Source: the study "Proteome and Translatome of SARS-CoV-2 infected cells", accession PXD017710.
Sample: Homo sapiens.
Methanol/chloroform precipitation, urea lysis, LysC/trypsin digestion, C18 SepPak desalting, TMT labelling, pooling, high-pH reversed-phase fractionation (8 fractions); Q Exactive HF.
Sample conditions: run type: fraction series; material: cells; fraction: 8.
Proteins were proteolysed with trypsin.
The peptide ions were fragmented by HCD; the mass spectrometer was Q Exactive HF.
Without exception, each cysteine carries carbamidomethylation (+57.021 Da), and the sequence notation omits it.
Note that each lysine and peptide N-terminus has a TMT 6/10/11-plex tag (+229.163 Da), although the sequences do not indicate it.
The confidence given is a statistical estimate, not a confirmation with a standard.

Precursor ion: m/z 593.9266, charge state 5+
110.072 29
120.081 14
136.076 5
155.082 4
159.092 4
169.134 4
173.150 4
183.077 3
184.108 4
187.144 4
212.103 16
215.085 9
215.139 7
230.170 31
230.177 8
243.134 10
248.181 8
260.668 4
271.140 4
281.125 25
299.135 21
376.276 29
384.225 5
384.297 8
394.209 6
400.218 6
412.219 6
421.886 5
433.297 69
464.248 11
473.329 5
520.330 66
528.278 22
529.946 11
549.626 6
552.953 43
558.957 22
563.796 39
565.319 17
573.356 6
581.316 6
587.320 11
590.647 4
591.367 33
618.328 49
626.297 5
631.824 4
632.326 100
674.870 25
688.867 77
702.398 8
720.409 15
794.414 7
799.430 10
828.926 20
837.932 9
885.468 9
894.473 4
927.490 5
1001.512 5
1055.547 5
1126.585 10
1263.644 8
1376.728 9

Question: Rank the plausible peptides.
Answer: SFTPHQQAHIPNSIMTILEASGK (near certain, 99%)

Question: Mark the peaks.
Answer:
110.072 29 imm. H
120.081 14 imm. F
136.076 5 ?
155.082 4 ?
159.092 4 ?
169.134 4 ?
173.150 4 ?
183.077 3 ?
184.108 4 int. PN-CO
187.144 4 int. TI-CO
212.103 16 int. PN
215.085 9 ?
215.139 7 int. TI
230.170 31 cleaved tag
230.177 8 ?
243.134 10 int. LE
248.181 8 ?
260.668 4 y3^2+
271.140 4 ?
281.125 25 int. PNS-H2O
299.135 21 int. PNS
376.276 29 y1
384.225 5 ?
384.297 8 ?
394.209 6 ?
400.218 6 b5^2+
412.219 6 int. IPNS
421.886 5 b9^3+
433.297 69 y2
464.248 11 b6^2+
473.329 5 ?
520.330 66 y3
528.278 22 b7^2+
529.946 11 b12^3+
549.626 6 ?
552.953 43 ?
558.957 22 b13^3+
563.796 39 b8^2+
565.319 17 b3
573.356 6 y4-H2O
581.316 6 ?
587.320 11 ?
590.647 4 ?
591.367 33 y4
618.328 49 ?
626.297 5 ?
631.824 4 ?
632.326 100 b9^2+
674.870 25 ?
688.867 77 b10^2+
702.398 8 y5-H2O
720.409 15 y5
794.414 7 b12^2+
799.430 10 b5
828.926 20 b13-H2O^2+
837.932 9 b13^2+
885.468 9 b14-H2O^2+
894.473 4 b14^2+
927.490 5 b6
1001.512 5 b16-H2O^2+
1055.547 5 b7
1126.585 10 b8
1263.644 8 b9
1376.728 9 b10

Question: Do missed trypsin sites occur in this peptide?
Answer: No, none.